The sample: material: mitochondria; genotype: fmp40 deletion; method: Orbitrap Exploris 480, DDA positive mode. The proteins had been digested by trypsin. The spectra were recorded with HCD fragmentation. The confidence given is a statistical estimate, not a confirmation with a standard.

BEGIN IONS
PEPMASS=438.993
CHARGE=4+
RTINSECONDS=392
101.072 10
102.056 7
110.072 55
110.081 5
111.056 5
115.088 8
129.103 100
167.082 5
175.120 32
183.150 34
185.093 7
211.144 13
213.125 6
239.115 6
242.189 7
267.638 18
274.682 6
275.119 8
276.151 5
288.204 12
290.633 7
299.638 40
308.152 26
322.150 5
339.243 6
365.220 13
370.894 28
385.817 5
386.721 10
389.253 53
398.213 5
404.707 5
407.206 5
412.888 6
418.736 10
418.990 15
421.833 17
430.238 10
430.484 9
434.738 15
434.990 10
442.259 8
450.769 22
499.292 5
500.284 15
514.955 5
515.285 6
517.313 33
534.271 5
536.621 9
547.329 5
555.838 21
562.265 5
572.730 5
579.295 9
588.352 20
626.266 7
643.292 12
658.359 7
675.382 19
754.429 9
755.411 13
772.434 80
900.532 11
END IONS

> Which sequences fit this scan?
KEM(+15.99)THPIKPSAQTLR (confident)

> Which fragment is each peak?
Imm-Q	101.072
Imm-E	102.056
Imm-H	110.072
int. PS-H2O	167.082
y1+	175.120
int. PI-CO	183.150
int. PS	185.093
int. PI	211.144
int. TH	239.115
int. IK	242.189
y2+	288.204
b5++	322.150
int. PIK	339.243
y10+++	370.894
y7++	386.721
y3+	389.253
b11+++	412.888
precursor-NH3++++	434.738
precursor-NH3++++ M+1	434.990
y8-NH3++	442.259
y8++	450.769
y4-NH3+	500.284
y4+	517.313
y10-NH3++	547.329
y10++	555.838
b5-CH4SO+	579.295
y5+	588.352
b5-NH3+	626.266
b5+	643.292
y6-NH3+	658.359
y6+	675.382
y7-H2O+	754.429
y7-NH3+	755.411
y7+	772.434
y8+	900.532

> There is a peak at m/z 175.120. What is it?
It is y1+ at m/z 175.120: the last residue (R), charge 1+.

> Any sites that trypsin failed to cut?
1 missed, following K1.

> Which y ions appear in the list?
y1, y2, y3, y4, y5, y6, y7, y8 and y10.

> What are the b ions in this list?
b5 and b11.